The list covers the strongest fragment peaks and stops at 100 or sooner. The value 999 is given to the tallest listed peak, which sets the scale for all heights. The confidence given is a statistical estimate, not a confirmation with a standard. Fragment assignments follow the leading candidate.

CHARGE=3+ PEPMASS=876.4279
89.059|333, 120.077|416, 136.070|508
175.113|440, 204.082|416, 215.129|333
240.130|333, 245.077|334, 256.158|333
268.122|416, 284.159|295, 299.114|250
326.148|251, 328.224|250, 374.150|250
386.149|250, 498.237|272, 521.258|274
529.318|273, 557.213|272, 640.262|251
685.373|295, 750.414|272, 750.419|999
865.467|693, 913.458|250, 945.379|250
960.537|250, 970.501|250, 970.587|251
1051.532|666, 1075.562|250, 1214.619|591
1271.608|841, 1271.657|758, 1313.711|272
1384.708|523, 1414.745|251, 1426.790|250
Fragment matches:
- y7, 750.42
- y8 +D, 865.47
- y9 +W, 1051.53
- y10 +Y, 1214.62
- y11 +G, 1271.61
- y12 +I, 1384.71
Peptide matches:
1. FNQGGSVIYNYIGYWDGYLGGKR, 0.90
PTMs: none
Monoisotopic mass: 2626.2605 Da
Intensity explained: 29%
Backbone bonds with an ion: 6 of 22
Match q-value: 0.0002
Observed mass: 2626.262 Da
Stretches of unproven order: F1-Y11, G17-R23

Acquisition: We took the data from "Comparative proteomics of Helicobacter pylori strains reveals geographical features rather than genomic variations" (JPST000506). Sample details: organism: Helicobacter pylori. Cleaved with trypsin.